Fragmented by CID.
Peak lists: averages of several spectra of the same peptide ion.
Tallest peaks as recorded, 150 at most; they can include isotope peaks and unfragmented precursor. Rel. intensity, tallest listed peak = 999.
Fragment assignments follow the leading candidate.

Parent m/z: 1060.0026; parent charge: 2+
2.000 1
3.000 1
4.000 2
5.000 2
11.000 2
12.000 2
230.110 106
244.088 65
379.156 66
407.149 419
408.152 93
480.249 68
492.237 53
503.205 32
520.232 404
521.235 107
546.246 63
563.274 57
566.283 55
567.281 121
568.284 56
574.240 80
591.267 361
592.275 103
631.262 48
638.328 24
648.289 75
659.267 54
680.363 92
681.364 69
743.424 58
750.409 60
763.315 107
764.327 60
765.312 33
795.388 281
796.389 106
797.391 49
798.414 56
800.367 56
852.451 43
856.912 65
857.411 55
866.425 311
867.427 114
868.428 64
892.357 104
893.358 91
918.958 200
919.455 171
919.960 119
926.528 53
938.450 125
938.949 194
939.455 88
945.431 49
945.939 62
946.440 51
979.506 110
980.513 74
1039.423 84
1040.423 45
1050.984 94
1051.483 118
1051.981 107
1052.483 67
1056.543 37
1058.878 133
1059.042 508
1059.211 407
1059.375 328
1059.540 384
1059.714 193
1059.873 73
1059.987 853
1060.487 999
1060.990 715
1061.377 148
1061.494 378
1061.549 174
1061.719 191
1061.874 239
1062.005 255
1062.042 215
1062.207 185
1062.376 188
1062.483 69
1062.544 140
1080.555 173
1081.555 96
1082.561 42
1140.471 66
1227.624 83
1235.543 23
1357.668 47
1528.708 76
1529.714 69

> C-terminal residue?
Asparagine, i.e. N.

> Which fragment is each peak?
y2 +PN 230.110 | y4 +HL 480.249 | y5 +S 567.281 | y6 +L 680.363 | y7 +D 795.388 | y8 +A 866.425 | y9 +L 979.506 | y10 +T 1080.555 | y11 +F 1227.624 | y14 +GDE 1528.708 | y15 2+ +A 800.367 | y16 2+ +L 856.912 | y17 2+ +Y 938.450 | b2 +NE 244.088 | b3 +Y 407.149 | b4 +L 520.232 | b5 +A 591.267 | b6 +G 648.289 | b7 +D 763.315 | b8 +E 892.357 | b9 +F 1039.423 | b10 +T 1140.471 | b17 2+ 945.431 | b4-NH3 503.205 | b5-NH3 574.240 | b6-NH3 631.262 | b11-H2O 1235.543 | a3 379.156 | a4 492.237 | a5 563.274 | prec-H2O 2+ 1050.984 | prec 2+ 1059.987 | b3 isotope 408.152 | b4 isotope 521.235 | y5 isotope 568.284 | b5 isotope 592.275 | y6 isotope 681.364 | b7 isotope 764.327 | y7 isotope 796.389 | y7 2nd isotope 797.391 | y16 2+ isotope 857.411 | y8 isotope 867.427 | y8 2nd isotope 868.428 | b8 isotope 893.358 | y17 2+ isotope 938.949 | y17 2+ 2nd isotope 939.455 | b17 2+ isotope 945.939 | b17 2+ 2nd isotope 946.440 | y9 isotope 980.513 | b9 isotope 1040.423 | prec-H2O 2+ isotope 1051.483 | prec-H2O 2+ 2nd isotope 1051.981 | prec-H2O 2+ 3rd isotope 1052.483 | prec 2+ isotope 1060.487 | prec 2+ 2nd isotope 1060.990 | prec 2+ 3rd isotope 1061.494 | y10 isotope 1081.555 | y10 2nd isotope 1082.561 | y14 isotope 1529.714

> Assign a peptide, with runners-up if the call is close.
#1 NEYLAGDEFTLADLSHLPN [near certain]

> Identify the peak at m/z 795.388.
For m/z 795.388, the assignment is y7: the last 7 residues (DLSHLPN), charge 1+.

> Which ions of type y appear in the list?
y2, y4, y5, y6, y7, y8, y9, y10, y11, y14, y15, y16 and y17.

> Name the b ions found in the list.
b2, b3, b4, b5, b6, b7, b8, b9, b10 and b17.